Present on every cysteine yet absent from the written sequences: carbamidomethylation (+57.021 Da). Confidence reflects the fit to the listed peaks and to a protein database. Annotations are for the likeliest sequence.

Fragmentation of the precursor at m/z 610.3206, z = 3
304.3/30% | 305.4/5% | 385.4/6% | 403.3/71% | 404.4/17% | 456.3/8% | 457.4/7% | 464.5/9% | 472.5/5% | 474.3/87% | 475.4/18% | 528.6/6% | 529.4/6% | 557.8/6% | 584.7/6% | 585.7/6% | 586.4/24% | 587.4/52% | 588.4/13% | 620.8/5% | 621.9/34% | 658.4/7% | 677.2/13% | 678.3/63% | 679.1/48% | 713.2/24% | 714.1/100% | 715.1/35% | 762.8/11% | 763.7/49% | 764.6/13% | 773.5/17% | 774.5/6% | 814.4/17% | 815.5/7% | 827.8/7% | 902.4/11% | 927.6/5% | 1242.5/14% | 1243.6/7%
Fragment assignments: 714.1 -> b13^2, 474.3 -> y4, 403.3 -> y3, 678.3 -> b12^2, 587.4 -> y5, 763.7 -> b14^2, 621.9 -> b11^2, 304.3 -> y2, 586.4 -> b5 or b10^2, 475.4 -> y4 13C, 814.4 -> b7, 404.4 -> y3 13C, 773.5 -> y7, 1242.5 -> b11, 588.4 -> y5 13C, 902.4 -> y8, 464.5 -> b8^2, 456.3 -> y4-H2O or b4-NH3, 658.4 -> y6, 815.5 -> b7 13C, 827.8 -> b15^2, 385.4 -> y3-H2O, 774.5 -> y7 13C, 557.8 -> y10^2, 927.6 -> b8
What it could be:
1. MNQVLEVLEDALAVER	secure, 99%
Mods: none | Calculated monoisotopic mass: 1827.9400 Da | Mass error: -0.0 ppm | Share of listed intensity explained: 77% | Cleavages seen: 10 of 15 | Protein match: Protein Thf1 (thf1, B1XHY6) | Residues: 199-214 | Order not shown by the fragments: M1-E6

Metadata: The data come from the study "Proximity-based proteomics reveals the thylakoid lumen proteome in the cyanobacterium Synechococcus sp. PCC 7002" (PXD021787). The study covers Synechococcus sp. and Picosynechococcus sp. PCC 7002. Sample details: strain: PCC 7002; material: cells; medium: A+ medium, 37 °C, continuous light; treatment: biotin-phenol 2.5 mM 30 min then H2O2 10 mM 1 min (APEX2 labelling); extract: streptavidin enrichment of biotinylated proteins, on-bead trypsin digest. The proteins underwent trypsin digestion. Run on Q Exactive HF-X. The fragment scans are low resolution (about ±0.5 m/z).